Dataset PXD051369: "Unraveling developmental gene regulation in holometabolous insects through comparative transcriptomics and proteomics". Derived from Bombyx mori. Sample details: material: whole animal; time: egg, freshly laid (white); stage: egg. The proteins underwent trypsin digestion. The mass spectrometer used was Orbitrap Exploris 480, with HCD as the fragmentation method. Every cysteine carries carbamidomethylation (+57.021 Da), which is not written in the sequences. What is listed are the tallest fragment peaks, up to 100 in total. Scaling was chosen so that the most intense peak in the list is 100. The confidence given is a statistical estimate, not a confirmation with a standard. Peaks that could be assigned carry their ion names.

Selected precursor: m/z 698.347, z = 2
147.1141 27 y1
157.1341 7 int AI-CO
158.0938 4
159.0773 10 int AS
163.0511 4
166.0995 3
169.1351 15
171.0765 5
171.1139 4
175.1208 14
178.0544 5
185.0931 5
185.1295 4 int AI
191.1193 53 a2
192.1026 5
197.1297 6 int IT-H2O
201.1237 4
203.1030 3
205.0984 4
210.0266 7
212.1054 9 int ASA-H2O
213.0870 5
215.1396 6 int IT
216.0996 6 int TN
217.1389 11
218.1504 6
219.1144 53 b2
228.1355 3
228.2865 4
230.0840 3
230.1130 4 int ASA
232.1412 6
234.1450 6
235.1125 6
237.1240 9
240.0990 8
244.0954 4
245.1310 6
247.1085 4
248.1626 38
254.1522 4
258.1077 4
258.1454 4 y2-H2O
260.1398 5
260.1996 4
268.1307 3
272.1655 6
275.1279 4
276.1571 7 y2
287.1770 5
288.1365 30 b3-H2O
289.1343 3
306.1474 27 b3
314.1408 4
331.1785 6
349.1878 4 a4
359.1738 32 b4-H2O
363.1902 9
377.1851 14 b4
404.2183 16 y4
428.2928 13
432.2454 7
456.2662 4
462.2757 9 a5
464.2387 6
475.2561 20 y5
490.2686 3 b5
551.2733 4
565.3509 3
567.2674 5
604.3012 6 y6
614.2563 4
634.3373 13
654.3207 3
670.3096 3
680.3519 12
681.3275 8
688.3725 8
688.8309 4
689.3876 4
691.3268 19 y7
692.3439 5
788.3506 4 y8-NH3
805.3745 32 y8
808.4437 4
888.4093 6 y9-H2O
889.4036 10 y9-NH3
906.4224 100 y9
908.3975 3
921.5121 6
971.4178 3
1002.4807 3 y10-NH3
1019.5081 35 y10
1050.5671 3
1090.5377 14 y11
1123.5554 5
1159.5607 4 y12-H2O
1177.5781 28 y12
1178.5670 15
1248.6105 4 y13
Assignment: FASAITNSEAGAEK
Confidence: 99%
Monoisotopic mass: 1394.6678 Da
Explained intensity: 60%
Backbone bonds with an ion: 12 of 13
Observed mass: 1394.679 Da
Stretches of unproven order: G11-A12